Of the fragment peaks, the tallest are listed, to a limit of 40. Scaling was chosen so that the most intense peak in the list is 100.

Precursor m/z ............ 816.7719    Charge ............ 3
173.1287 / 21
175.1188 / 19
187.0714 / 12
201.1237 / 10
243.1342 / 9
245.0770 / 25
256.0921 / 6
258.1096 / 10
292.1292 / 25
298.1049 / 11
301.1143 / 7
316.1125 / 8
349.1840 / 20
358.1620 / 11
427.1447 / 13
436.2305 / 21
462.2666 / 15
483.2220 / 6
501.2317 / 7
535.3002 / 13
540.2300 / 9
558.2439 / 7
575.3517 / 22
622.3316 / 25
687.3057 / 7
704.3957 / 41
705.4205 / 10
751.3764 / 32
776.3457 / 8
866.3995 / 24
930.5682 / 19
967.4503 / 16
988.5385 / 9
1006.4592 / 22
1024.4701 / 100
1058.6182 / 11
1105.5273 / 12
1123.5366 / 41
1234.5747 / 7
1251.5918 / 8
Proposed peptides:
1. SINDAIKFVGTDEGALIEILSSR (90%)
Monoisotopic mass: 2447.2908 Da; Error: +1.3 ppm; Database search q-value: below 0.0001; Measured neutral mass: 2447.294 Da; Stretches of unproven order: S1-I2, N3-A5, I6-V9, G10-E13, G14-A15
Fragment assignments: y1 at 175.1188; y3 at 349.1840; y4 at 462.2666; y5 at 575.3517; y6 at 704.3957; y8 at 930.5682; y10 at 1058.6182; b2 at 201.1237; b5 at 501.2317; b9 at 988.5385; b5-H2O at 483.2220; a2 at 173.1287; DA internal at 187.0714; IE internal at 243.1342; DE internal at 245.0770; EGA internal at 258.1096; NDA internal at 301.1143

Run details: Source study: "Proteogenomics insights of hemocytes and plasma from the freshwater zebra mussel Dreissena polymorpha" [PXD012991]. This sample is of Dreissena polymorpha origin. Digest: trypsin. Mass spectrometer used: Q Exactive.